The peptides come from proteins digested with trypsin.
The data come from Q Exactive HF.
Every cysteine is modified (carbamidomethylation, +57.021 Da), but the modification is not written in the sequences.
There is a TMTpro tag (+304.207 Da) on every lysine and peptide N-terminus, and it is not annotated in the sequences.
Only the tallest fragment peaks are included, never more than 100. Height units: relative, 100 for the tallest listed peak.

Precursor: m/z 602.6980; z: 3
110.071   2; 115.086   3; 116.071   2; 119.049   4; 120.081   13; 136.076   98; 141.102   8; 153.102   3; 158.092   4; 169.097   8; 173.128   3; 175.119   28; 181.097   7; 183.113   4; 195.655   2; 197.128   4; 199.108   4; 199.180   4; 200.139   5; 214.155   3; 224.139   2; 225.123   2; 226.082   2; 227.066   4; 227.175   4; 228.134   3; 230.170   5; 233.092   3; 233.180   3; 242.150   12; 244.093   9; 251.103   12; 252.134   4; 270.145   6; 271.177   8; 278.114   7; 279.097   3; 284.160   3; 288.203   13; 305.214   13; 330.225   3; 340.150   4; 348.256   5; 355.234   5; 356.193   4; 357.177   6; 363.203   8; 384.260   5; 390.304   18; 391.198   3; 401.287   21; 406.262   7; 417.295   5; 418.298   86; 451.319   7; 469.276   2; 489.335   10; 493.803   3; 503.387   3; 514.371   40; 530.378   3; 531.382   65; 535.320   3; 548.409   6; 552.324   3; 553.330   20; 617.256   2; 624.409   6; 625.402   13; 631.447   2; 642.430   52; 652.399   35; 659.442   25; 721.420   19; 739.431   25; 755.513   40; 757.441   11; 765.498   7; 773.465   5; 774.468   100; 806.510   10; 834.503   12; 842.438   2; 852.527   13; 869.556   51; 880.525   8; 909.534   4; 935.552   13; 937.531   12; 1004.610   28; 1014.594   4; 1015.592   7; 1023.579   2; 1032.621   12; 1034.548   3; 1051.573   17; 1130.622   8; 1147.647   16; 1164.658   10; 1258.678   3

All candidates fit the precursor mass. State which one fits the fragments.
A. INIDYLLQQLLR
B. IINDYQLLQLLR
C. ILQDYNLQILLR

The answer is ILQDYNLQILLR, option C.

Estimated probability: 0.99
Fragment matches: 136.076 = imm(Y) | 158.092 = y1-NH3 | 175.119 = y1 | 199.180 = IL-CO internal | 200.139 = NL-CO internal | 214.155 = LQ-CO internal | 227.175 = IL internal | 228.134 = NL internal | 242.150 = LQ internal | 244.093 = QD internal | 251.103 = DY-CO internal | 271.177 = y2-NH3 | 278.114 = YN internal | 279.097 = DY internal | 288.203 = y2 | 305.214 = whole tag | 355.234 = LQI internal | 356.193 = NLQ internal | 357.177 = LQD internal | 384.260 = y3-NH3 | 390.304 = a1 | 391.198 = YNL internal | 401.287 = y3 | 418.298 = b1 | 469.276 = NLQI internal | 503.387 = a2 | 514.371 = y4 | 531.382 = b2 | 625.402 = y5-NH3 | 631.447 = a3 | 642.430 = y5 | 659.442 = b3 | 755.513 = y6 | 757.441 = b4-NH3 | 774.468 = b4 | 852.527 = y7-NH3 | 869.556 = y7 | 909.534 = a5 | 937.531 = b5 | 1015.592 = y8-NH3 | 1023.579 = a6 | 1032.621 = y8 | 1034.548 = b6-NH3 | 1051.573 = b6 | 1130.622 = y9-NH3 | 1147.647 = y9 | 1164.658 = b7 | 1258.678 = y10-NH3